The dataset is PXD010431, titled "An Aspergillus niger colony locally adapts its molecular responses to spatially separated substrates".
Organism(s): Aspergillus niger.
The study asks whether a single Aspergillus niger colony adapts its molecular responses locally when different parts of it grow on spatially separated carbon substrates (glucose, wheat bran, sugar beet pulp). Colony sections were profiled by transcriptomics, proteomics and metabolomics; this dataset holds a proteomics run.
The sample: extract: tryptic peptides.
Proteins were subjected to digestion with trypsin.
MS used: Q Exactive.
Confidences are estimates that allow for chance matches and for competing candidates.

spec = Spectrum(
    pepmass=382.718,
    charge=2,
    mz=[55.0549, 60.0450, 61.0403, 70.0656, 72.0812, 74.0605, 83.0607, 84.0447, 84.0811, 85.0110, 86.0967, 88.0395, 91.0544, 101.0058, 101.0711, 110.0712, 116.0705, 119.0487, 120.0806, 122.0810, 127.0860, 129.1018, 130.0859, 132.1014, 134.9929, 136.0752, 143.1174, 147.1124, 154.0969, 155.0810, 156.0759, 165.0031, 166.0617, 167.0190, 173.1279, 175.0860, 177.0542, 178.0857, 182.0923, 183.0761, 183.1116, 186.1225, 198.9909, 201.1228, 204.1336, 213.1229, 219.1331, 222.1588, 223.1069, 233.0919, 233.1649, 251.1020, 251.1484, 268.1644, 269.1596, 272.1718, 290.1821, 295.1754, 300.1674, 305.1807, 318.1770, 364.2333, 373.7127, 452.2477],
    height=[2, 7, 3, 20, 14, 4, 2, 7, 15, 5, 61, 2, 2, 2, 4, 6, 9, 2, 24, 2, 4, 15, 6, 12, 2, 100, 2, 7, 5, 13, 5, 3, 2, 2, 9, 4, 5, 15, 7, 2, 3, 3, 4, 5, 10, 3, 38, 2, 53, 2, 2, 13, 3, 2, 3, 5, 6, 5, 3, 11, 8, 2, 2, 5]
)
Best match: QALFTGK
P(correct): 65%
Fragment annotation: y1+ = 147.1124, y2+ = 204.1336, y3+ = 305.1807, y4+ = 452.2477, y1-H2O+ = 129.1018, y1-NH3+ = 130.0859, y2-H2O+ = 186.1225, b2-H2O+ = 182.0923, b2-NH3+ = 183.0761, b3-H2O+ = 295.1754, a1+ = 101.0711, prec-H2O++ = 373.7127, imm(T) = 74.0605, imm(Q-NH3) = 84.0447, imm(K-NH3) = 84.0811, imm(L/I) = 86.0967, imm(F) = 120.0806